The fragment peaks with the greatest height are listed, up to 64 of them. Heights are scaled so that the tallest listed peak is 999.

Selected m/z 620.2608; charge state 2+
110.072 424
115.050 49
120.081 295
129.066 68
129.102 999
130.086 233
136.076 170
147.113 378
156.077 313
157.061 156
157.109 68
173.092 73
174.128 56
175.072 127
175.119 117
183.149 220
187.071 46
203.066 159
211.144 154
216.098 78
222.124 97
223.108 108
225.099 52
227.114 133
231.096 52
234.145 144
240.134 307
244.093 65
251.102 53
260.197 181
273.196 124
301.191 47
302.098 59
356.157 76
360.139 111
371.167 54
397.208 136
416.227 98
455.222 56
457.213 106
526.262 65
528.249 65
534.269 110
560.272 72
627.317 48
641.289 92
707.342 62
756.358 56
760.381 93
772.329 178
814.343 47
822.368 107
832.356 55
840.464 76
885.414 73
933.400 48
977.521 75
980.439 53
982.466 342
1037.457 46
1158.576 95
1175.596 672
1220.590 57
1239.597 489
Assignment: SDSQDFYYSK, probability 99%
Error: -1.7 ppm
Intensity explained: 32%
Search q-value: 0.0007
Precursor neutral mass: 1238.507 Da
Residues whose order the peaks leave open: S1-D2, S3-Q4
Identified fragments: 120.08: imm(F), 129.10: y1-H2O, 130.09: y1-NH3, 136.08: imm(Y), 147.11: y1, 175.07: a2, 203.07: b2, 234.15: y2, 397.21: y3, 560.27: y4, 707.34: y5, 822.37: y6, 933.40: y7-NH3, 1037.46: y8

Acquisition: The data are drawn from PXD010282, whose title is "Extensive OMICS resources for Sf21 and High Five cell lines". The study covers Spodoptera frugiperda and Trichoplusia ni. Peptides were produced with trypsin as the protease. Fragment peaks have been charge-reduced to 1+ wherever their charge could be determined.